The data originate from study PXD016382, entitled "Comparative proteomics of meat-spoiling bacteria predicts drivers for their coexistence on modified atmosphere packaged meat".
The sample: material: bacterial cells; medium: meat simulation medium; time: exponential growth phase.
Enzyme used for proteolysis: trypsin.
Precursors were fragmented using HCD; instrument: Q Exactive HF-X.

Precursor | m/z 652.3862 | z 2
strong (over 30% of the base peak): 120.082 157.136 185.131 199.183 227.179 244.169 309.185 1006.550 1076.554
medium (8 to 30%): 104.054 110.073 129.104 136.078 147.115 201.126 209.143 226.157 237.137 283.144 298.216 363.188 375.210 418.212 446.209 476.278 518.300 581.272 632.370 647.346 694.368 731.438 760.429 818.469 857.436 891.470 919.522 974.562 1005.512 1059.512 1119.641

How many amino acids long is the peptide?
It contains 13 residues.

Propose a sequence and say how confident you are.
1. AIISTSVGVITDK (99%)

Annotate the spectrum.
129.104 y1-H2O
147.115 y1
157.136 a2
185.131 b2
298.216 b3
363.188 y3
476.278 y4
632.370 y6
731.438 y7
818.469 y8
919.522 y9
1006.550 y10
1119.641 y11

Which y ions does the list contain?
y1, y3, y4, y6, y7, y8, y9, y10 and y11.

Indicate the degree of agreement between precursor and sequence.
The error is +14.1 ppm, given a calculated m/z of 652.3770.

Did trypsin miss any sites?
No.